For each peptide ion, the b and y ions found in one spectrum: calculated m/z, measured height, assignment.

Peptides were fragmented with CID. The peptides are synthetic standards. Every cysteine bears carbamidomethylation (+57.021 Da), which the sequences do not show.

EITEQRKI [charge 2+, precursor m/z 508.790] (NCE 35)
387.73:100.0 [y6^2];
443.24:91.0 [b7^2];
774.45:85.0 [y6];
544.36:50.0 [y4];
444.27:44.0 [y7^2];
673.40:30.0 [y5];
416.30:19.0 [y3];
243.13:16.0 [b2];
757.38:12.0 [b6];
473.22:8.0 [b4];
260.20:7.0 [y2];
379.20:7.0 [b6^2];
885.48:5.0 [b7];
272.68:4.0 [y4^2];
344.18:3.0 [b3];
337.20:2.0 [y5^2]

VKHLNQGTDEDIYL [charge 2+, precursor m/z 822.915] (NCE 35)
757.37:100.0 [b13^2];
675.84:39.0 [b12^2];
1350.66:14.0 [b12];
619.29:12.0 [b11^2];
295.17:5.0 [y2];
993.51:5.0 [b9];
1237.58:5.0 [b11];
720.42:4.0 [b6];
1122.55:3.0 [b10];
1167.52:3.0 [y10];
1417.66:3.0 [y12];
478.31:2.0 [b4];
592.36:2.0 [b5];
878.48:2.0 [b8];
652.32:1.0 [y5];
925.41:1.0 [y8];
1053.47:1.0 [y9]

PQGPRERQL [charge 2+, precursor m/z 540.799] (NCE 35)
411.22:100.0 [b7^2];
475.25:84.0 [b8^2];
416.26:74.0 [y3];
665.34:63.0 [b6];
428.24:49.0 [y7^2];
226.12:29.0 [b2];
492.27:24.0 [y8^2];
821.44:23.0 [b7];
399.73:18.0 [y6^2];
545.30:10.0 [y4];
855.48:9.0 [y7];
260.16:8.0 [y2];
536.29:6.0 [b5];
701.41:6.0 [y5];
268.65:5.0 [b5^2];
283.14:5.0 [b3];
798.46:4.0 [y6];
949.50:4.0 [b8];
380.19:3.0 [b4];
983.54:1.0 [y8]

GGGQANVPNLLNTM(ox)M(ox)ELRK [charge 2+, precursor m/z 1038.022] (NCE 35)
1491.77:100.0 [y12];
584.28:21.1 [b7];
1021.54:15.8 [b11];
746.39:10.5 [y12^2];
940.46:10.5 [y7];
981.00:10.5 [y17^2];
1054.50:10.5 [y8];
1167.59:10.5 [y9];
908.46:5.3 [b10];
1590.83:5.3 [y13]

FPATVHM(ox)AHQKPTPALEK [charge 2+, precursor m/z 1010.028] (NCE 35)
755.43:100.0 [y7];
936.97:70.5 [b17^2];
887.97:51.3 [y16^2];
1264.63:44.9 [b11];
872.45:41.0 [b16^2];
883.52:35.9 [y8];
852.45:28.2 [y15^2];
557.33:24.4 [y5];
1219.68:24.4 [y11];
1136.53:16.7 [b10];
1148.64:15.4 [y10];
1503.77:12.8 [y13];
871.41:11.5 [b8];
658.38:10.3 [y6];
800.38:10.3 [b7];
1462.73:10.3 [b13];
653.34:9.0 [b6];
1366.71:7.7 [y12];
516.28:6.4 [b5];
504.74:5.1 [b9^2];
752.39:3.8 [y13^2];
801.92:3.8 [y14^2];
1361.68:3.8 [b12];
1630.82:3.8 [b15];
1703.89:3.8 [y15];
506.30:2.6 [y9^2];
1602.84:2.6 [y14];
815.91:1.3 [b15^2]